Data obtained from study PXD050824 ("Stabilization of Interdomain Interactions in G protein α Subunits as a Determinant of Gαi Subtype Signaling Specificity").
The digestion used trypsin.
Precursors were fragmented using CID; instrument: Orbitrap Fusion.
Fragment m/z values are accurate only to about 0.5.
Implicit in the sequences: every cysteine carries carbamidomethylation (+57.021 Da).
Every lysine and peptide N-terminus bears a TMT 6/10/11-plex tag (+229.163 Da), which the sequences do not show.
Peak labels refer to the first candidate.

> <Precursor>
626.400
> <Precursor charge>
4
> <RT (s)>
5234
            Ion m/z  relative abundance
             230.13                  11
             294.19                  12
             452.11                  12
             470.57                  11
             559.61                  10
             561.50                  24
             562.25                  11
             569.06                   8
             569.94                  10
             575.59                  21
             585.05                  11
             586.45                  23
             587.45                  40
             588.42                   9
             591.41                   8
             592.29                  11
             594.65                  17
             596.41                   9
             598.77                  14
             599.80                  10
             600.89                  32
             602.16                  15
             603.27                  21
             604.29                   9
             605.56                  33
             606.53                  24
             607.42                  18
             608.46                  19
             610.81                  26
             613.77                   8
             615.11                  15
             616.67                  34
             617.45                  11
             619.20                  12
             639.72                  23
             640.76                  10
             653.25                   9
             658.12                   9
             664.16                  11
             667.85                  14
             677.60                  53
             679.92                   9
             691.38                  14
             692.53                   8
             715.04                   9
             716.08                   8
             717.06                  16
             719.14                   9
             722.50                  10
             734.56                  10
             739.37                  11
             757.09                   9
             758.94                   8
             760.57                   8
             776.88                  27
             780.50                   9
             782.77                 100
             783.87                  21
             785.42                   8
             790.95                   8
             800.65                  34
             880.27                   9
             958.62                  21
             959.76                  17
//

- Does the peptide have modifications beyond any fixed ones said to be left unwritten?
  No.

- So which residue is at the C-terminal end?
  Lysine (K)

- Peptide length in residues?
  15 residues long.

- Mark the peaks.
  782.77	y10++
677.60	y8++
587.45	b1
586.45	y3
958.62	y14++
575.59	b7++
294.19	b1++ or y3++
470.57	b5++
588.42	b1 iso1

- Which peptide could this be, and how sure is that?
  KPPTGPLPPSKEPLK (0.85)

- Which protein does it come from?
  Protein PRRC2A (PRRC2A, P48634), residues 1196 to 1210.

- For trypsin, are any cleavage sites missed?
  Missed cleavages: 1; C-terminal to K11.

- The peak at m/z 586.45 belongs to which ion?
  The signal at m/z 586.45 corresponds to y3, namely the last 3 residues (PLK), charge 1+.